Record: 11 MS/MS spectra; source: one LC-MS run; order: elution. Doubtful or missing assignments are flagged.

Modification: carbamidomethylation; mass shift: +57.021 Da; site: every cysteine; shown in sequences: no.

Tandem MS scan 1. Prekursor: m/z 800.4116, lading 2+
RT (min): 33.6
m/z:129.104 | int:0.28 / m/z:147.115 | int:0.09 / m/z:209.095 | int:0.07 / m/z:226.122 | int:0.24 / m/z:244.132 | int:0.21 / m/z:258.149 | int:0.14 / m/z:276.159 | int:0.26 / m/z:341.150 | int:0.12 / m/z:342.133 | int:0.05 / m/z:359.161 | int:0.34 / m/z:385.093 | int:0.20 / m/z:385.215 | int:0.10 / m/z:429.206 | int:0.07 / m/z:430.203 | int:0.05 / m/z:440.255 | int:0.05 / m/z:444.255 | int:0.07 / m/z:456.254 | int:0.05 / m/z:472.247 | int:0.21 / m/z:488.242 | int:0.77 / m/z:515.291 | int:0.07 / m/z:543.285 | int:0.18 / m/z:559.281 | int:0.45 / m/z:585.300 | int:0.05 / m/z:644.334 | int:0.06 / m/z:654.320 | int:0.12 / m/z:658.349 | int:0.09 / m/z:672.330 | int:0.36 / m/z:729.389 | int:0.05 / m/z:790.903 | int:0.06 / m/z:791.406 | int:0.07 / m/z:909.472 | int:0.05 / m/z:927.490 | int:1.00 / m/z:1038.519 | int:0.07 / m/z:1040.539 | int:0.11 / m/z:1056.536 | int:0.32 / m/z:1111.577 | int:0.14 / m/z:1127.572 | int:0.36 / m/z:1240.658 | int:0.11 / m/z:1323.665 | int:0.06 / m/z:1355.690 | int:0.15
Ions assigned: 147.115 is y1; 276.159 is y2; 488.242 is y4; 559.281 is y5; 658.349 is y6; 729.389 is y7; 927.490 is y9; 1056.536 is y10; 1127.572 is y11; 1240.658 is y12; 1355.690 is y13; 244.132 is b2; 359.161 is b3; 472.247 is b4; 543.285 is b5; 672.330 is b6; 1040.539 is b10; 1111.577 is b11; 1323.665 is b13; 129.104 is y1-H2O; 258.149 is y2-H2O; 909.472 is y9-H2O; 1038.519 is y10-H2O; 226.122 is b2-H2O; 341.150 is b3-H2O; 342.133 is b3-NH3; 654.320 is b6-H2O; 515.291 is a5; 644.334 is a6; 790.903 is parent-H2O²⁺; 429.206 is int(DLAE); 440.255 is int(PTAVA); 791.406 is parent-H2O²⁺ isotope
ID: DKDLAEPTAVAPDEK via the M+1 peak (confidence 0.99)
Molecular formula: C68H111N17O27
Calculated monoisotopic mass: 1597.7835 Da
Matched intensity: 92%
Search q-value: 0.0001

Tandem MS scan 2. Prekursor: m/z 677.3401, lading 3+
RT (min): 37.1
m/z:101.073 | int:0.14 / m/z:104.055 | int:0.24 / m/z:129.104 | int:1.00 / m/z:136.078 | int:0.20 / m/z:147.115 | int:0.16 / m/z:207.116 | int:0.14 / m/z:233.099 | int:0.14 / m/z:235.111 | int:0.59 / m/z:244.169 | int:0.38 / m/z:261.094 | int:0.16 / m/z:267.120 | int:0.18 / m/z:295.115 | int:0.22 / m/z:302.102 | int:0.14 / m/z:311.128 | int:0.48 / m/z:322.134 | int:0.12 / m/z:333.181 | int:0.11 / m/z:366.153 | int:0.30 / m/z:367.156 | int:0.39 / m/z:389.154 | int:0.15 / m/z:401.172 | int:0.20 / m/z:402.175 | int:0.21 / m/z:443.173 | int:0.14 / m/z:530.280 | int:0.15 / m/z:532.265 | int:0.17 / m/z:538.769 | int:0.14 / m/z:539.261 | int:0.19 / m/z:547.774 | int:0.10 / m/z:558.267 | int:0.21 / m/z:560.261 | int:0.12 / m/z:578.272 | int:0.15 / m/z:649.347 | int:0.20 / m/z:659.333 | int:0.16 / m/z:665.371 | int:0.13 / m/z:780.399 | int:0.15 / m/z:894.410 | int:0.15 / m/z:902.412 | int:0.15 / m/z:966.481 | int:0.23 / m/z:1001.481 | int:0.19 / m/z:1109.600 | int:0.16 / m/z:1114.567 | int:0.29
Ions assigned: 147.115 is y1; 894.410 is y15²⁺; 1001.481 is b8-H2O; 136.078 is immonium Y
ID: IKYDSHQFSSDNSPLYK via the M+1 peak (confidence 0.50)

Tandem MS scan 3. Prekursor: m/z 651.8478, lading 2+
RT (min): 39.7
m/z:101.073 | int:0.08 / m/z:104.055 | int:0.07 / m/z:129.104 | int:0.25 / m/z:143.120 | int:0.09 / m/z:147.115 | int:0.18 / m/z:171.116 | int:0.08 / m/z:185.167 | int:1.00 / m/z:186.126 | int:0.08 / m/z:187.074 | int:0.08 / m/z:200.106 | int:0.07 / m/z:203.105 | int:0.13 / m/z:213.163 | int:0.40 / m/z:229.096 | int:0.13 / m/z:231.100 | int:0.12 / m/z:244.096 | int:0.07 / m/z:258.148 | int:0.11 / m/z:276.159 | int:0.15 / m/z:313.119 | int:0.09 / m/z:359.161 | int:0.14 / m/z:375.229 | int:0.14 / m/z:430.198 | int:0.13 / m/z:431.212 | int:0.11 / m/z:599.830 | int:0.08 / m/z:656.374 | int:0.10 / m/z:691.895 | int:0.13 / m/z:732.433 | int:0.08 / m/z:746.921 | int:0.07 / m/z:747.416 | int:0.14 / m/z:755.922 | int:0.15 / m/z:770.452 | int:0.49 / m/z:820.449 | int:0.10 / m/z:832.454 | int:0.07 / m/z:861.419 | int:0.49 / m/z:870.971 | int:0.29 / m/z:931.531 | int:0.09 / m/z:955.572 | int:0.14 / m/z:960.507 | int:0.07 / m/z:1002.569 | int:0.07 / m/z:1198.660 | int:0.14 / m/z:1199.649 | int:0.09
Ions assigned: 147.115 is y1; 832.454 is y7; 960.507 is y8; 229.096 is b2
ID: NNLQNDELTLK via the M+1 peak (confidence 0.60)

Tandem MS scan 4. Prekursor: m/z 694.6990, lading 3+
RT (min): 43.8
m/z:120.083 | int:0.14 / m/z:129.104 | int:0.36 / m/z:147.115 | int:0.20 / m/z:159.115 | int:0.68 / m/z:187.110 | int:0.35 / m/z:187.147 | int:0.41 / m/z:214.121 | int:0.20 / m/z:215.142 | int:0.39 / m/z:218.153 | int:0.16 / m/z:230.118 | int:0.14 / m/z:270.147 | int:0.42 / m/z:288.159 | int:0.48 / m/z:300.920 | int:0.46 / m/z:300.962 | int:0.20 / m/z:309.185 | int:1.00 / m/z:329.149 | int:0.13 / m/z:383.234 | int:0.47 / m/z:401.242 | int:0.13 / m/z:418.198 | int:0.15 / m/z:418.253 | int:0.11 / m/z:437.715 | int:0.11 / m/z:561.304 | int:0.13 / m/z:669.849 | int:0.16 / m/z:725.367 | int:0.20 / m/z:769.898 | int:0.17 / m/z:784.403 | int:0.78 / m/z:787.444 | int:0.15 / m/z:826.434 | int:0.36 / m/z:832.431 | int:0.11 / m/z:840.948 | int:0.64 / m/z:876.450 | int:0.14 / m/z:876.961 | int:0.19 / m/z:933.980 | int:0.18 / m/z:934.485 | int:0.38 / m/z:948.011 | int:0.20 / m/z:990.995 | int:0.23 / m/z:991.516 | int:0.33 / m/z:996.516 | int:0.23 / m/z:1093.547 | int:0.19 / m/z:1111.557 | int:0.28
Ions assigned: 147.115 is y1; 218.153 is y2; 1093.547 is y10; 876.450 is y16²⁺; 933.980 is y17²⁺; 990.995 is y18²⁺; 214.121 is b2; 329.149 is b3; 437.715 is b8²⁺; 129.104 is y1-H2O; 934.485 is y17²⁺ isotope
ID: VNDTLGHHIGDAYLENIAK via the M+2 peak (confidence 0.85)
Molecular formula: C91H142N26O30
Calculated monoisotopic mass: 2079.0385 Da
Matched intensity: 19%
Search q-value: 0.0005

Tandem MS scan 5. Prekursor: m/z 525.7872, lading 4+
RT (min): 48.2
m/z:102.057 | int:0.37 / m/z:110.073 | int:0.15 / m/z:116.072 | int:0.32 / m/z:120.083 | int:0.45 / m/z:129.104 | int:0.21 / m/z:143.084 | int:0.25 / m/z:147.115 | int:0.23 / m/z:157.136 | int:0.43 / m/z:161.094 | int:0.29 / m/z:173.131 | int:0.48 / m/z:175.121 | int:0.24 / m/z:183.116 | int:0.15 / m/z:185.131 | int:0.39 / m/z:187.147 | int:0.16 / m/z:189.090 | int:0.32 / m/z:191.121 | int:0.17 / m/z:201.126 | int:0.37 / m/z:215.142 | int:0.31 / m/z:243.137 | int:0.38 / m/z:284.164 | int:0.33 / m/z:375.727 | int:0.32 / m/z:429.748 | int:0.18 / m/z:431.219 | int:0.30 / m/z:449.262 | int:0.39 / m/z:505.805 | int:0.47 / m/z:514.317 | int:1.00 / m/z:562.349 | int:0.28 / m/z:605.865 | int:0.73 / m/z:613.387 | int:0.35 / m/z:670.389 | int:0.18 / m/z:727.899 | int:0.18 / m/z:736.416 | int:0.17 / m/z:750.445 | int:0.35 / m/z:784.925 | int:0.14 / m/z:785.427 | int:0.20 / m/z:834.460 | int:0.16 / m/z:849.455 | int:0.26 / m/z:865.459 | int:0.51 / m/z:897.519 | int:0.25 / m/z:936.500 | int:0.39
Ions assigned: 175.121 is y1; 514.317 is y4; 613.387 is y5; 750.445 is y6; 375.727 is y6²⁺; 897.519 is y7; 449.262 is y7²⁺; 505.805 is y8²⁺; 562.349 is y9²⁺; 605.865 is y10²⁺; 670.389 is y11²⁺; 727.899 is y12²⁺; 784.925 is y13²⁺; 834.460 is y14²⁺; 189.090 is b2; 431.219 is b4; 284.164 is b3-H2O; 161.094 is a2; 173.131 is int(SL-CO); 183.116 is int(SL-H2O); 187.147 is int(TI-CO); 201.126 is int(SL); 215.142 is int(TI); 243.137 is int(IE); 102.057 is immonium E; 110.073 is immonium H; 120.083 is immonium F; 785.427 is y13²⁺ isotope
ID: STIEVNDESLLFHVPNKR via the M+2 peak (confidence 0.99)
Molecular formula: C92H148N26O30
Calculated monoisotopic mass: 2097.0855 Da
Matched intensity: 73%
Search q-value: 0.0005

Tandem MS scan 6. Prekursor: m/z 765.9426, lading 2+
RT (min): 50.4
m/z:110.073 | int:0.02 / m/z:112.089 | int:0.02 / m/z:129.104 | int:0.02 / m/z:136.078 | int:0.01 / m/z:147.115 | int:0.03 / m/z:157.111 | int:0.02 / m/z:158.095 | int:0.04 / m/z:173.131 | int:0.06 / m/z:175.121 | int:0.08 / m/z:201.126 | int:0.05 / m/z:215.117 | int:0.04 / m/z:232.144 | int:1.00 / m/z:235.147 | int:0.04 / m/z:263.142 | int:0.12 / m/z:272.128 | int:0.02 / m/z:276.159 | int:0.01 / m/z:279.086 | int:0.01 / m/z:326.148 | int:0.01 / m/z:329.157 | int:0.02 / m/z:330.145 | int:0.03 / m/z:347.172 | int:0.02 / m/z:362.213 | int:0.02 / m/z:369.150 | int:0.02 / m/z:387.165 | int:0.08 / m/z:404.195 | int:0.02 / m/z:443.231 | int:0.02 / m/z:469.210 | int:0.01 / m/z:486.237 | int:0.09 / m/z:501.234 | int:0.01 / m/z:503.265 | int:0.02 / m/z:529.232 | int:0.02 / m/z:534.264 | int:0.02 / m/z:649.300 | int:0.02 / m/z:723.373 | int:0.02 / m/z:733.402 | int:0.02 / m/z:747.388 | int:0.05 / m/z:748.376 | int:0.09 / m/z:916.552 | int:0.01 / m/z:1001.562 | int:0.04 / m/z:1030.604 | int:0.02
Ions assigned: 147.115 is y1; 916.552 is y9; 1030.604 is y10; 129.104 is y1-H2O
ID: GIESLNANTTVLAVK via the M+1 peak (confidence 0.60)

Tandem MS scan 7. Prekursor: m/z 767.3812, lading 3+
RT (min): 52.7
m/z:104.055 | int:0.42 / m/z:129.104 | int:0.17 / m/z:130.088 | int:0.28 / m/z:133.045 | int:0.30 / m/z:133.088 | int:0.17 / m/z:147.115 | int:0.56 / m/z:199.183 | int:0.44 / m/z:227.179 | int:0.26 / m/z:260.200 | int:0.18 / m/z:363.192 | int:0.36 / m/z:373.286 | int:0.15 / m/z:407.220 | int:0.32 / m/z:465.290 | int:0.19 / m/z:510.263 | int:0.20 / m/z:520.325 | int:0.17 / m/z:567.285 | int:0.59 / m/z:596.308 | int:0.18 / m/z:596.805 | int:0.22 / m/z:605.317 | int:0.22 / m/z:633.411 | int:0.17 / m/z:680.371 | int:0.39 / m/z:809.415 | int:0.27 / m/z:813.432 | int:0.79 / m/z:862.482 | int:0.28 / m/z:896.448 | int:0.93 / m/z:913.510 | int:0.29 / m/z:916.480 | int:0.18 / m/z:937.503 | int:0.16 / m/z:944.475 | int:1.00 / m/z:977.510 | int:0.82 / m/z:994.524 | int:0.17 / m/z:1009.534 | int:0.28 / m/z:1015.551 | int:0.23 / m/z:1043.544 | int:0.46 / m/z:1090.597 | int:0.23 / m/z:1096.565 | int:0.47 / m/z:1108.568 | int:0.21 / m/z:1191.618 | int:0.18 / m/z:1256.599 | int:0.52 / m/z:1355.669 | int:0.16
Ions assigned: 147.115 is y1; 363.192 is y3; 510.263 is y4; 567.285 is y5; 680.371 is y6; 809.415 is y7; 896.448 is y8; 1009.534 is y9; 1096.565 is y10; 1256.599 is y11; 1355.669 is y12; 813.432 is b8; 407.220 is b8²⁺; 944.475 is b9; 1043.544 is b10; 129.104 is y1-H2O; 130.088 is y1-NH3; 916.480 is a9; 1015.551 is a10; 104.055 is immonium M; 133.045 is immonium C(cam)
ID: IRGEVSNGMVCSLSELGFSEK via the M+1 peak (confidence 0.99)
Molecular formula: C96H159N27O34S2
Calculated monoisotopic mass: 2298.0984 Da
Matched intensity: 65%
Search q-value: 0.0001

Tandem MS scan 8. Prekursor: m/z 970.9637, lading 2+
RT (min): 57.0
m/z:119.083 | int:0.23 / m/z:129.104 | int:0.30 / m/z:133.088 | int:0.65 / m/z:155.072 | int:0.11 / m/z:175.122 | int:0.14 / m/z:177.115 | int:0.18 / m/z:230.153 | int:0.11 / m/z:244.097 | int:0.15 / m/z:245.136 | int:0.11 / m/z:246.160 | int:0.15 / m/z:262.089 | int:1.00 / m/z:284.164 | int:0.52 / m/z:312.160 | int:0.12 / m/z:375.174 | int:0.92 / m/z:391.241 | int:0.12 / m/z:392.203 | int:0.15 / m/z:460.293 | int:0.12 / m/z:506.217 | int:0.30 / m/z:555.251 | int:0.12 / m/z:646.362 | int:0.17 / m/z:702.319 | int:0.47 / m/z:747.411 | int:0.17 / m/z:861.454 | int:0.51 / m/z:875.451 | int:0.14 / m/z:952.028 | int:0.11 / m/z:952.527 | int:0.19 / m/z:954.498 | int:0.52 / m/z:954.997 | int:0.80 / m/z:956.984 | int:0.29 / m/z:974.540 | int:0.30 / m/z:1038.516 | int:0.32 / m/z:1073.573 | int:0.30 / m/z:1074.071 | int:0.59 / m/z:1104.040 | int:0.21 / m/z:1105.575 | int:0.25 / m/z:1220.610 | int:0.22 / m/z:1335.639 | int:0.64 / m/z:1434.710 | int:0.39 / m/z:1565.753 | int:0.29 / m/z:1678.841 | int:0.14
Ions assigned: 175.122 is y1; 246.160 is y2; 460.293 is y4; 646.362 is y6; 747.411 is y7; 861.454 is y8; 974.540 is y9; 1105.575 is y10; 1220.610 is y11; 1335.639 is y12; 1434.710 is y13; 1565.753 is y14; 1678.841 is y15; 262.089 is b2; 375.174 is b3; 506.217 is b4; 245.136 is int(IM)
ID: TCIMVDDMINTGETLAR via the M+1 peak (confidence 0.99)
Molecular formula: C78H134N22O29S3
Calculated monoisotopic mass: 1938.8849 Da
Matched intensity: 46%
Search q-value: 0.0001

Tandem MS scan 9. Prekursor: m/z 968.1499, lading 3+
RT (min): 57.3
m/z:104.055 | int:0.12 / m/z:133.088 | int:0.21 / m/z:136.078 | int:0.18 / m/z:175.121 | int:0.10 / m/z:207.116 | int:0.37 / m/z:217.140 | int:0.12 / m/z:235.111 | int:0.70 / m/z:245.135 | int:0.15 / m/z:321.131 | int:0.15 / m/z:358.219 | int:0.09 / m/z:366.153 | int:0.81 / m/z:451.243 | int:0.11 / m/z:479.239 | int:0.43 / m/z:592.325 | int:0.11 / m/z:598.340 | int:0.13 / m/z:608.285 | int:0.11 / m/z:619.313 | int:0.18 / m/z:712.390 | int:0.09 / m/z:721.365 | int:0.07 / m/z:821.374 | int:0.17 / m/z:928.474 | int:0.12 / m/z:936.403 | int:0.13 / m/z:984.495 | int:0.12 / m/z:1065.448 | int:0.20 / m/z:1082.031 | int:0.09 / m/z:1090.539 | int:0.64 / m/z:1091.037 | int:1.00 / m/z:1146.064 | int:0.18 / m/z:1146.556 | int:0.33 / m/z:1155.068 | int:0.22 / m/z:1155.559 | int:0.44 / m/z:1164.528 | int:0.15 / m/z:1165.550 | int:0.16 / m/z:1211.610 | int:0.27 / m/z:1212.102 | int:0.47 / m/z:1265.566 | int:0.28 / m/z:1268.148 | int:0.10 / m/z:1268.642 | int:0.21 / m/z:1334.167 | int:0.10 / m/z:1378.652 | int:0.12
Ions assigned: 175.121 is y1; 619.313 is y5; 821.374 is y7; 936.403 is y8; 1065.448 is y9; 1164.528 is y10; 1265.566 is y11; 1378.652 is y12; 984.495 is y17²⁺; 1090.539 is y19²⁺; 1155.068 is y20²⁺; 1211.610 is y21²⁺; 1268.148 is y22²⁺; 235.111 is b2; 366.153 is b3; 479.239 is b4; 592.325 is b5; 721.365 is b6; 1082.031 is y19-NH3²⁺; 207.116 is a2; 451.243 is a4; 217.140 is int(ML-CO); 245.135 is int(ML); 358.219 is int(MLI); 104.055 is immonium M; 136.078 is immonium Y; 1091.037 is y19²⁺ isotope; 1212.102 is y21²⁺ isotope; 1268.642 is y22²⁺ isotope
ID: AYMLIEPDLSFNKITVEDSDSEVER via the M+2 peak (confidence 0.98)
Molecular formula: C126H198N30O46S
Calculated monoisotopic mass: 2899.3797 Da
Matched intensity: 79%
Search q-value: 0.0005

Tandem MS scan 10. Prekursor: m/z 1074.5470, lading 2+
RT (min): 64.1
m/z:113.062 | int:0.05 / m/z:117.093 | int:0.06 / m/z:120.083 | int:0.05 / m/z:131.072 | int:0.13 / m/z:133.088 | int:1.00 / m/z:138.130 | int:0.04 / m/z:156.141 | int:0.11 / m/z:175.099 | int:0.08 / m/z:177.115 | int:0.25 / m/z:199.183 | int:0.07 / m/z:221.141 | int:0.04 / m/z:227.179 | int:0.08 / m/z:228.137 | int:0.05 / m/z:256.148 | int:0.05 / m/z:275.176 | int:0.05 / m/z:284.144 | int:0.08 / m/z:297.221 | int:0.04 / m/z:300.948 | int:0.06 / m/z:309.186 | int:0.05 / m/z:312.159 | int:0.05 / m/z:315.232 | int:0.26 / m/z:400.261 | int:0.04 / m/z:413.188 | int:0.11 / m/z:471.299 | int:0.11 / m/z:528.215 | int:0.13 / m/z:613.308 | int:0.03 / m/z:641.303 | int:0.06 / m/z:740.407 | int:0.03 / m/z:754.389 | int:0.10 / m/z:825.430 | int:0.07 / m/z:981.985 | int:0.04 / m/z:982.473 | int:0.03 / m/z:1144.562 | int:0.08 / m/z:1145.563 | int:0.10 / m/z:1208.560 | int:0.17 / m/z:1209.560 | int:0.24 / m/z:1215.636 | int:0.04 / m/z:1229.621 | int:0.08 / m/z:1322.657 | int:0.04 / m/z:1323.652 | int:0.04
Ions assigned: 275.176 is y3; 471.299 is y5; 1208.560 is y11; 825.430 is b7; 120.083 is immonium F; 1209.560 is y11 isotope
ID: ALPWEDLLPM(ox)DACFPVAGK via the M+2 peak (confidence 0.25)

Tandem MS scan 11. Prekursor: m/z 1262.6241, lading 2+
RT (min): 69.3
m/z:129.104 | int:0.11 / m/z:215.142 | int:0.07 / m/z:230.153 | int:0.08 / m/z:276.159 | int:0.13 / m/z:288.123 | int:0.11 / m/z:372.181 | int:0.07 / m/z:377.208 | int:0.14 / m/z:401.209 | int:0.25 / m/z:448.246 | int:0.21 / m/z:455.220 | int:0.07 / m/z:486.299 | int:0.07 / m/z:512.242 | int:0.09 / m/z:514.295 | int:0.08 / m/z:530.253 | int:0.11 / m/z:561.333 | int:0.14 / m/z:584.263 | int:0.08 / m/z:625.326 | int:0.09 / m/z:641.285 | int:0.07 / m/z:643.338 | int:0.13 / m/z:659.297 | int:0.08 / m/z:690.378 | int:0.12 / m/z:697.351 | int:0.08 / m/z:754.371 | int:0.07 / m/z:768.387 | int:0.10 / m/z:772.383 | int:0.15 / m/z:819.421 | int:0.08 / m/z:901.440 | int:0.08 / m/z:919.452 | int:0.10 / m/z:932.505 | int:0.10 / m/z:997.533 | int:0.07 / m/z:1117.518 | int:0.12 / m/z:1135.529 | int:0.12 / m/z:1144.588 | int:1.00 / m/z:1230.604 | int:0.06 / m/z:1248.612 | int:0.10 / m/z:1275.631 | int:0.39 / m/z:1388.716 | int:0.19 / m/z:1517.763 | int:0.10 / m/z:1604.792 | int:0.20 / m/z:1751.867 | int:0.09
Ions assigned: 276.159 is y2; 377.208 is y3; 448.246 is y4; 561.333 is y5; 690.378 is y6; 819.421 is y7; 932.505 is y8; 1144.588 is y10; 1275.631 is y11; 1388.716 is y12; 1517.763 is y13; 1604.792 is y14; 1751.867 is y15; 215.142 is b2; 401.209 is b4; 514.295 is b5; 643.338 is b6; 772.383 is b7; 919.452 is b8; 1135.529 is b10; 1248.612 is b11; 625.326 is b6-H2O; 754.371 is b7-H2O; 901.440 is b8-H2O; 1117.518 is b10-H2O; 1230.604 is b11-H2O; 486.299 is a5; 230.153 is int(TK); 288.123 is int(TAD); 372.181 is int(LEE); 455.220 is int(PDLE); 584.263 is int(PDLEE); 697.351 is int(PDLEEL)
ID: LTADLEEFSELMPDLEELATKE via the M+1 peak (confidence 0.99)
Molecular formula: C110H175N23O42S
Calculated monoisotopic mass: 2522.1986 Da
Matched intensity: 88%
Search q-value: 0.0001

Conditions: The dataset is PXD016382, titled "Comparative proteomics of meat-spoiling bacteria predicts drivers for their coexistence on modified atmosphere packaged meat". The sample: material: bacterial cells; medium: meat simulation medium; time: exponential growth phase. Digest: trypsin. MS instrument: Q Exactive HF-X | fragmentation: HCD.